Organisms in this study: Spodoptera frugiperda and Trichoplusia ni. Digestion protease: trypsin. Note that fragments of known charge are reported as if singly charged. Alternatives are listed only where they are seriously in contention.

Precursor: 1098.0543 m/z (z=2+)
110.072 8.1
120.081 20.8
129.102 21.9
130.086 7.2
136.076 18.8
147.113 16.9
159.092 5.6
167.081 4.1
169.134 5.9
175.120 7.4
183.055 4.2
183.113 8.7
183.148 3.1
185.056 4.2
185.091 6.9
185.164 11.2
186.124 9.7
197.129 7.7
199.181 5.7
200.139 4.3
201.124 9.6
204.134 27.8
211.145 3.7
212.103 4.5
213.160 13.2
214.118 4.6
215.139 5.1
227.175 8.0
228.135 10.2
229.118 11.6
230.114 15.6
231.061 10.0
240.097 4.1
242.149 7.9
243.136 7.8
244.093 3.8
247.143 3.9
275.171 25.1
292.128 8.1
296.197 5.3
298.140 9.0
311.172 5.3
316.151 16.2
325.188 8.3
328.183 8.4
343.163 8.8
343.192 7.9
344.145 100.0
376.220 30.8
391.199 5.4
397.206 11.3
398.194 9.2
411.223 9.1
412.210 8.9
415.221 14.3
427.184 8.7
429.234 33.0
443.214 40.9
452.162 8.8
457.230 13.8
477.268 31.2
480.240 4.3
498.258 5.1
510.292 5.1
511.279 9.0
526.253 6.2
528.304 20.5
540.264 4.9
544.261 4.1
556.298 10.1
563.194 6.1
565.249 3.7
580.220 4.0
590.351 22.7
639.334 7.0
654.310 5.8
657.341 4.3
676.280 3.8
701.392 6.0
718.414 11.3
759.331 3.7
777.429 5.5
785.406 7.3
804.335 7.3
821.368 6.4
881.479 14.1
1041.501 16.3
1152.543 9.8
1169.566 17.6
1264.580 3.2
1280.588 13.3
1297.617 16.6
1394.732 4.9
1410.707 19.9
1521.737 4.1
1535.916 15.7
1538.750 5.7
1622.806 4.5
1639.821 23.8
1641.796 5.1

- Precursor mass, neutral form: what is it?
  It comes to 2194.094 Da, via (m/z − 1.00728) × 2.

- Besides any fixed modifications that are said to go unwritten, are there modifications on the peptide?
  Yes, list deamidation on N2 and carbamidomethylation on C11.

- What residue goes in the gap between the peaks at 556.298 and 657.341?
  The peaks are 101.043 apart, matching threonine (T) with residue mass 101.048.

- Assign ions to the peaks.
  147.113 is y1 +K, 204.134 is y2 +G, 275.171 is y3 +A, 376.220 is y4 +T, 477.268 is y5 +T, 590.351 is y6 +L, 718.414 is y7 +Q, 881.479 is y8 +Y, 1041.501 is y9 +C[+57.0215], 1169.566 is y10 +Q, 1297.617 is y11 +Q, 1410.707 is y12 +L, 1538.750 is y13 +Q, 1639.821 is y14 +T, 229.118 is b2 +LN[+0.9840], 344.145 is b3 +D, 457.230 is b4 +L, 556.298 is b5 +V, 657.341 is b6 +T, 785.406 is b7 +Q, 129.102 is y1-18, 130.086 is y1-17, 186.124 is y2-18, 1152.543 is y10-17, 1280.588 is y11-17, 1521.737 is y13-17, 639.334 is b6-18, 201.124 is a2, 316.151 is a3, 429.234 is a4, 528.304 is a5, 185.164 is int(LV-28), 197.129 is int(LT-18), 212.103 is int(TQ-18), 213.160 is int(LV), 215.139 is int(LT), 230.114 is int(TQ), 231.061 is int(N[+0.9840]D), 242.149 is int(QL), 292.128 is int(YQ), 443.214 is int(N[+0.9840]DLV), 452.162 is int(QC[+57.0215]Y), 580.220 is int(QQC[+57.0215]Y), 136.076 is imm. Y

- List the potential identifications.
  LN[+0.9840]DLVTQLQQC[+57.0215]YQLTTAGK (prob. 95%)

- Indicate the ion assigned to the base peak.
  m/z 344.145 = b3; the first 3 residues (LND), charge 1+.

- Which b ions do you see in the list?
  b2, b3, b4, b5, b6 and b7.

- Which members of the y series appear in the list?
  y1, y2, y3, y4, y5, y6, y7, y8, y9, y10, y11, y12, y13 and y14.

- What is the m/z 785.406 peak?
  The signal at m/z 785.406 corresponds to b7, namely the first 7 residues (LNDLVTQ), charge 1+.